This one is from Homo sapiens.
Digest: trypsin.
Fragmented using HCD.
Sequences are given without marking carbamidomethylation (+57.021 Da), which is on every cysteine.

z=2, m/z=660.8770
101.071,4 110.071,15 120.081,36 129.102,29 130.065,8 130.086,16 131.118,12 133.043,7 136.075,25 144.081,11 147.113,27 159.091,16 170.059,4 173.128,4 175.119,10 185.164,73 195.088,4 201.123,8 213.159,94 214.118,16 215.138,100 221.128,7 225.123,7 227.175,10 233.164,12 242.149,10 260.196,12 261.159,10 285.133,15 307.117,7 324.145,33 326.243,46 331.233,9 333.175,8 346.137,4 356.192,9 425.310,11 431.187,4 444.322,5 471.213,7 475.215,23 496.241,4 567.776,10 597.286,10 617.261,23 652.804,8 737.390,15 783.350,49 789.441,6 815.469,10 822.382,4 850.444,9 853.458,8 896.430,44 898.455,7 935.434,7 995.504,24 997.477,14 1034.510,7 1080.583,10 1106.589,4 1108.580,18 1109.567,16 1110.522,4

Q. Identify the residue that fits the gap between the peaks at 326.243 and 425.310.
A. Gap of 99.067 observed, consistent with residue mass 99.068 for valine (V).

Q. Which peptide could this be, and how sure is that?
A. VLLVLGETYGEK
Match probability: 99%
Alternatives: none

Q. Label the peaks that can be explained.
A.
y1-H2O+: 129.102
y1-NH3+: 130.086
imm. Y: 136.075
y1+: 147.113
a2+: 185.164
b2+: 213.159
internal LL: 227.175
b3+: 326.243
y3+: 333.175
b4+: 425.310
y4+: 496.241
y5+: 597.286
y7+: 783.350
y8+: 896.430
y9+: 995.504
y10+: 1108.580